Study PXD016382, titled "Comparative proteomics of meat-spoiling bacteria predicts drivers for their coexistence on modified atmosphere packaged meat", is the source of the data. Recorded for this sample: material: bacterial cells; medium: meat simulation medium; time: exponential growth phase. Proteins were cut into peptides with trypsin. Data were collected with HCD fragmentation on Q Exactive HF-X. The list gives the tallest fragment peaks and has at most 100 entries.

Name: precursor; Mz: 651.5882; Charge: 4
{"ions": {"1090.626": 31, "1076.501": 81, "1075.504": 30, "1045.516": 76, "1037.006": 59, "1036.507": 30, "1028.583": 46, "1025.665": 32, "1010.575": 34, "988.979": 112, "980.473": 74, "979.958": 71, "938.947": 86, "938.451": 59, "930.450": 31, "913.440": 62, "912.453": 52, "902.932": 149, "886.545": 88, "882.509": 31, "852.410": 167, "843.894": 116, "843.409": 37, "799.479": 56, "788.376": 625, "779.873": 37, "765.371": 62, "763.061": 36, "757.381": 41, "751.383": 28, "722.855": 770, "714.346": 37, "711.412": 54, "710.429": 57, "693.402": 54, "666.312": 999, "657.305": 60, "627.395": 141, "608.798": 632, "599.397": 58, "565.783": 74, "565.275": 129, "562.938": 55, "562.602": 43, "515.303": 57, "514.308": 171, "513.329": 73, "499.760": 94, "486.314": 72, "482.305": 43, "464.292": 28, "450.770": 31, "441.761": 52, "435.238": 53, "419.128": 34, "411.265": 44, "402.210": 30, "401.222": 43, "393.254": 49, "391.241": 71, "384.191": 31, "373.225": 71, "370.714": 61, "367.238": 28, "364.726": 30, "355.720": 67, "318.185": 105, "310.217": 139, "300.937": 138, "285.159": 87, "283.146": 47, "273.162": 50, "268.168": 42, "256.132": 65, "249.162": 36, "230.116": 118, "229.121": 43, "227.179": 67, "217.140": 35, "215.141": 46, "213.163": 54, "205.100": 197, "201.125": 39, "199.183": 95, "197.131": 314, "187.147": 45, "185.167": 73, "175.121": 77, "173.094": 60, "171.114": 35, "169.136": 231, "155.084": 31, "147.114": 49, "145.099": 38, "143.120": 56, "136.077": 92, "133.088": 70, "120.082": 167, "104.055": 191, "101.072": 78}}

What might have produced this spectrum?
FGLPVITATQMLDSMEENPRPTR
Confidence: 99%
Next best: nothing close

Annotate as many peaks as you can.
- Q immonium, 101.072
- M immonium, 104.055
- F immonium, 120.082
- internal GL-28, 143.120
- internal TA-28, 145.099
- internal TA-18, 155.084
- internal PV-28, 169.136
- internal GL, 171.114
- internal TA, 173.094
- y(1), 175.121
- internal VI-28, 185.167
- internal IT-28, 187.147
- internal PV, 197.131
- internal LD-28, 201.125
- b(2), 205.100
- internal VI, 213.163
- internal IT, 215.141
- internal LD, 229.121
- internal TQ, 230.116
- internal GLP, 268.168
- internal LPV, 310.217
- b(3), 318.185
- internal GLPV, 367.238
- y(6)^2+, 370.714
- y(3), 373.225
- internal PVIT, 411.265
- y(7)^2+, 435.238
- internal PVITA, 482.305
- a(5), 486.314
- y(8)^2+, 499.760
- b(5), 514.308
- a(6), 599.397
- y(10)^2+, 608.798
- b(6), 627.395
- y(11)-18^2+, 657.305
- y(11)^2+, 666.312
- b(7)-18, 710.429
- y(12)-17^2+, 714.346
- y(12)^2+, 722.855
- y(13)^2+, 788.376
- b(8), 799.479
- y(14)-17^2+, 843.894
- y(14)^2+, 852.410
- y(15)^2+, 902.932
- y(16)^2+, 938.451
- y(16)^2+ iso1, 938.947
- y(17)^2+, 988.979
- b(10)-18, 1010.575
- b(10), 1028.583
- y(18)-18^2+, 1036.507
- y(18)-17^2+, 1037.006
- y(18)^2+, 1045.516

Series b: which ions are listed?
b2, b3, b5, b6, b8 and b10.

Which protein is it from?
Pyruvate kinase (pyk, A0AB35G0F5, Leuconostoc gelidum), residues 271 to 293.

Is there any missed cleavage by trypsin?
None.

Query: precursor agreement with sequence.
That is an error of +13.6 ppm, since the calculated m/z is 651.5794.